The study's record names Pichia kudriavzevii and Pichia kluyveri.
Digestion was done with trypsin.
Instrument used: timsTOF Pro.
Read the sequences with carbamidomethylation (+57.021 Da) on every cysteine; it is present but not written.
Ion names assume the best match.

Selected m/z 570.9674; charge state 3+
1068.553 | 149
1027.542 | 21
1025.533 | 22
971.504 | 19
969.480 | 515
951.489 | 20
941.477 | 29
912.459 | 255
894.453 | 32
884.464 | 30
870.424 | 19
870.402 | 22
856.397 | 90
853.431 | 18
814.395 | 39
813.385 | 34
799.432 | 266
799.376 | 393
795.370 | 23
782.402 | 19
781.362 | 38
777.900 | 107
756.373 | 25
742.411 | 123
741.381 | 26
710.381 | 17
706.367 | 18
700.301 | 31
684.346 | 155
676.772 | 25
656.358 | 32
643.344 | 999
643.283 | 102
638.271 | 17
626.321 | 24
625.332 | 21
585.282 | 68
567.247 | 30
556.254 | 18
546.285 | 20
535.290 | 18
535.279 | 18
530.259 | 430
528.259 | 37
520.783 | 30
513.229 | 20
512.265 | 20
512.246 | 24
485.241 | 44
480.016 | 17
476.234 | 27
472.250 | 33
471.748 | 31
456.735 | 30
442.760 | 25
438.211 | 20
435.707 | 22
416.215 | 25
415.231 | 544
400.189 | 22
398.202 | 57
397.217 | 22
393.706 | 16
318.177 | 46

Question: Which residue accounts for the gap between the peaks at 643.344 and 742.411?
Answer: The interval measures 99.067 and matches valine (V), residue mass 99.068.

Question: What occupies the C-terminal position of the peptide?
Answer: K (lysine).

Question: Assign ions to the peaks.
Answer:
- 318.177: y3 +NGK
- 415.231: y4 +P
- 530.259: y5 +D
- 643.344: y6 +L
- 742.411: y7 +V
- 799.432: y8 +G
- 1027.542: y10 +DL
- 777.900: y15^2+
- 438.211: b5
- 585.282: b6 +F
- 684.346: b7 +V
- 799.376: b8 +D
- 400.189: b8^2+
- 912.459: b9 +L
- 456.735: b9^2+
- 969.480: b10 +G
- 485.241: b10^2+
- 1068.553: b11 +V
- 398.202: y4-17
- 512.246: y5-18
- 513.229: y5-17
- 625.332: y6-18
- 626.321: y6-17
- 782.402: y8-17
- 781.362: b8-18
- 894.453: b9-18
- 476.234: b10-18^2+
- 656.358: a7
- 884.464: a9

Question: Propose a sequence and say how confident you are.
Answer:
#1 GVSGHFVDLGVLDPNGK, secure

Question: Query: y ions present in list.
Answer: y3, y4, y5, y6, y7, y8, y10 and y15.

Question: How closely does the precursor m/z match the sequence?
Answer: The calculated value is m/z 570.9652, and the resulting error is +3.9 ppm.

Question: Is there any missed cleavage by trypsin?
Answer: No site was missed.

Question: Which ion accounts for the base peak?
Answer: m/z: 643.344 | Ion: y6 | Description: the last 6 residues (LDPNGK), charge 1+